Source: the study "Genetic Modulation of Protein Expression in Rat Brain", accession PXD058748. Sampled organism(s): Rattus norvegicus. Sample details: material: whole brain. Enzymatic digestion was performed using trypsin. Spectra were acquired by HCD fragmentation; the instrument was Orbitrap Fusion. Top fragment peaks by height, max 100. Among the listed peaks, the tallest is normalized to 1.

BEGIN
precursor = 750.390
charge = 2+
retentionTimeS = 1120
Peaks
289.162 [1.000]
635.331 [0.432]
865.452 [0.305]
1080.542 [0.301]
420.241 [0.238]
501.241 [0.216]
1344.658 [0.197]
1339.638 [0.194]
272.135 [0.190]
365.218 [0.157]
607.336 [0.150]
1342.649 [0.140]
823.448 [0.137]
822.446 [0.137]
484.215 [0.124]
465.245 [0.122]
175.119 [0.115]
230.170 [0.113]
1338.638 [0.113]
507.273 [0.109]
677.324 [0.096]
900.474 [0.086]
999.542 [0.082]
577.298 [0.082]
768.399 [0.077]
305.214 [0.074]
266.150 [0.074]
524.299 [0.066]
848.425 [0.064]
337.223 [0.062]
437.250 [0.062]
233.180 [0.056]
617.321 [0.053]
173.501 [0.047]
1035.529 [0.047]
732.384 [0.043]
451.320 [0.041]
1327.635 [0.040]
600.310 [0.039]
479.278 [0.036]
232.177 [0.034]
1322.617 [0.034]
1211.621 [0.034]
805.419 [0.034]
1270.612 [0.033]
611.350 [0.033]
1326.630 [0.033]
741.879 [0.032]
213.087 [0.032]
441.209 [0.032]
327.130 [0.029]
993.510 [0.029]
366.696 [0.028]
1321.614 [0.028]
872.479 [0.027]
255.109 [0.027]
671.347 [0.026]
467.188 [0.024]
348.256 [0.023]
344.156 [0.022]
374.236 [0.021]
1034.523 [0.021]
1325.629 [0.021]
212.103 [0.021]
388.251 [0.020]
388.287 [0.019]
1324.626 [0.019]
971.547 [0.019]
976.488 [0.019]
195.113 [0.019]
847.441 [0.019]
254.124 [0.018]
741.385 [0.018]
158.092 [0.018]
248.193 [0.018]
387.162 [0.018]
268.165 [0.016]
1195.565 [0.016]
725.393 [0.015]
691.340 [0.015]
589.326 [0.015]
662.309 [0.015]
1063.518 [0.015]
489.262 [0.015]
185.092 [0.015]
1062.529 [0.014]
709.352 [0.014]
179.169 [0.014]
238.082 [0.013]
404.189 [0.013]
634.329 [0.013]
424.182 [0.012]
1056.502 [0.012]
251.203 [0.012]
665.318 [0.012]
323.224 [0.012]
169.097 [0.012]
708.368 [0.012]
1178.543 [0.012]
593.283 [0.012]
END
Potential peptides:
- [TMTpro]-DSQPPAVPDNR (firm, 99%)
Modifications: a TMTpro tag on the N-terminus
Explained intensity: 65%
Backbone bonds with an ion: 10 of 10
Protein match: Pericentriolar material 1 (Pcm1, A0A8I5ZUW5)
Position in protein: 457-467
Precursor neutral mass: 1498.765 Da
Residues the ladder does not order: none
Peaks accounted for: 175.119 -> y(1) | 289.162 -> y(2) | 404.189 -> y(3) | 501.241 -> y(4) | 600.310 -> y(5) | 671.347 -> y(6) | 768.399 -> y(7) | 865.452 -> y(8) | 993.510 -> y(9) | 1080.542 -> y(10) | 420.241 -> b(1) | 507.273 -> b(2) | 635.331 -> b(3) | 732.384 -> b(4) | 900.474 -> b(6) | 999.542 -> b(7) | 1211.621 -> b(9) | 158.092 -> y(1)-17 | 272.135 -> y(2)-17 | 387.162 -> y(3)-17 | 484.215 -> y(4)-17 | 847.441 -> y(8)-18 | 848.425 -> y(8)-17 | 976.488 -> y(9)-17 | 1062.529 -> y(10)-18 | 1063.518 -> y(10)-17 | 489.262 -> b(2)-18 | 617.321 -> b(3)-18 | 479.278 -> a(2) | 607.336 -> a(3) | 872.479 -> a(6) | 971.547 -> a(7) | 741.385 -> precursor-18^2 | 741.879 -> precursor-17^2 | 169.097 -> int PA | 185.092 -> int PD-28 | 195.113 -> int PP | 213.087 -> int PD | 266.150 -> int PPA | 268.165 -> int PAV | 327.130 -> int PDN | 365.218 -> int PPAV | 577.298 -> int PPAVPD | 305.214 -> cleaved tag